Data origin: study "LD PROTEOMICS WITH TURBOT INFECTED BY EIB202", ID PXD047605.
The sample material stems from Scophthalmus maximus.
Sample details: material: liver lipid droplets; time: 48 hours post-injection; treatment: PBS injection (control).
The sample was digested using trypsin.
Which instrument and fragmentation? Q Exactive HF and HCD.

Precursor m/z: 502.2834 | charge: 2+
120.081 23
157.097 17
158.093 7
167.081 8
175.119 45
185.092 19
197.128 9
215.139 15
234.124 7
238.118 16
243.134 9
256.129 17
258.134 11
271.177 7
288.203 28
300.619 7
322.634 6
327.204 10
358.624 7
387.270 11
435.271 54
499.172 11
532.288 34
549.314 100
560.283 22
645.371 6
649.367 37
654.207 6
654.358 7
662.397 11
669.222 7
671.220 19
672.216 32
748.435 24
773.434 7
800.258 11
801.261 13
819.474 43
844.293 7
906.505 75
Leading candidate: PSAVFDIVR, 98%
Mods: none
Elemental formula: C46H74N12O13
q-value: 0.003
Source protein: Band 7 domain-containing protein (erlin2, A0A8D3BEA5)
Residues: 97-105
Observed mass: 1002.552 Da
Peak labels:
120.081: Imm-F
157.097: a2
158.093: y1-17
167.081: b2-18
175.119: y1
185.092: b2
238.118: b3-18
256.129: b3
387.270: y3
649.367: y5
748.435: y6
819.474: y7
906.505: y8